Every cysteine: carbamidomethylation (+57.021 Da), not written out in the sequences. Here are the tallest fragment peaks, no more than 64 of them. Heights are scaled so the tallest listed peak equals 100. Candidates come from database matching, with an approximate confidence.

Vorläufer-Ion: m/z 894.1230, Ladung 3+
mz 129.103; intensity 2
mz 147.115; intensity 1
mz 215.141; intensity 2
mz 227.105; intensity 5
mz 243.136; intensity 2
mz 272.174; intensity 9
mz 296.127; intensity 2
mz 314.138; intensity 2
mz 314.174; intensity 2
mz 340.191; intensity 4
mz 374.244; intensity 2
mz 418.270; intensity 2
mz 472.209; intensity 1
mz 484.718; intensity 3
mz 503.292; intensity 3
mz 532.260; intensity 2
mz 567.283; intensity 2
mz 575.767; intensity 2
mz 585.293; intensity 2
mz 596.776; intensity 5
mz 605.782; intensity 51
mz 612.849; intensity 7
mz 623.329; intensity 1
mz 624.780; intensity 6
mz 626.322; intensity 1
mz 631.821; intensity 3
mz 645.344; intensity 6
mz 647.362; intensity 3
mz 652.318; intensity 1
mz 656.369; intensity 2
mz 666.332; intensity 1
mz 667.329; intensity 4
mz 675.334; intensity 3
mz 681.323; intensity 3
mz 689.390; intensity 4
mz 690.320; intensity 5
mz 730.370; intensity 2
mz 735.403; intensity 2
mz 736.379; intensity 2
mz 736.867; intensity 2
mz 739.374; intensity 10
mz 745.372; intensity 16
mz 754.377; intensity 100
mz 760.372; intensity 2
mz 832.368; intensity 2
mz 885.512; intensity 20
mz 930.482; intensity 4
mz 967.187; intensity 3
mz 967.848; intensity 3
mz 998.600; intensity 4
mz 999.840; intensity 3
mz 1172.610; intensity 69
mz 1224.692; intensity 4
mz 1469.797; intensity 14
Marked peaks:
| m/z | ion |
|---|---|
| 272.174 | y2 |
| 532.260 | y4 |
| 645.344 | y5 |
| 760.372 | y6 |
| 930.482 | y8 |
| 1172.610 | y10 |
| 314.174 | y5-H2O++ |
| 227.105 | b2-NH3 |
| 730.370 | b7-H2O |
Possible identities: {"KDVPNHGFRVGMK(ac)LEAVDLMEPR": "45%", "(ac)-KDVPNHGFRVGMKLEAVDLMEPR": "40%"}
The peaks do not settle the modification site.
From protein: MBT domain-containing protein 1 (MBTD1, Q05BQ5)
Location: 485-507

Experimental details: Source species: Homo sapiens. How were the ions fragmented? By HCD.